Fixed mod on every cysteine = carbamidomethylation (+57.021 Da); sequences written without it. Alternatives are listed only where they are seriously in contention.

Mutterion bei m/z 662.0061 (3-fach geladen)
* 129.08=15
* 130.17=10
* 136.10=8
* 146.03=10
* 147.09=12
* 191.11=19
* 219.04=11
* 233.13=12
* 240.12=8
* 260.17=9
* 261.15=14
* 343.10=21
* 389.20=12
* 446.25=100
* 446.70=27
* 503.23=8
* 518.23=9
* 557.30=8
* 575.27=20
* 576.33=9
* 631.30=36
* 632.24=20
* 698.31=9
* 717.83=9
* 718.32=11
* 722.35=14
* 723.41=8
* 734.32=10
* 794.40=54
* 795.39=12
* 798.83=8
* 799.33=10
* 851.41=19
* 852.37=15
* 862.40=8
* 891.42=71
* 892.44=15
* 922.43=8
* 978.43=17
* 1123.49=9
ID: RIFASFEAAEKETDLEK - 99%
Modified residues: none
Molecular formula: C88H138N22O30
Bonds covered: 8 of 16
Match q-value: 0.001
From protein: NADH:ubiquinone reductase (non-electrogenic) (Tery_2062, Q113M1)
Residues: 146-162
Order not shown by the fragments: R1-S5, A9-E10, E12-D14, L15-E16
Ion assignments: 129.08 is a1 or y1-H2O | 147.09 is y1 | 389.20 is y3 | 557.30 is b5-H2O | 575.27 is b5 | 576.33 is b5 iso1 | 722.35 is b6 | 723.41 is b6 iso1 | 734.32 is y6 | 798.83 is b14^2+ | 851.41 is b7 | 862.40 is y7 | 922.43 is b8

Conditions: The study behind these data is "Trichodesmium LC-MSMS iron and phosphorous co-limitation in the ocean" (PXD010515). Sample species: Trichodesmium erythraeum IMS101. The sample: strain: IMS101. The proteins underwent trypsin digestion. The measurements were made on Orbitrap Fusion. Fragment tolerance: 0.5 m/z.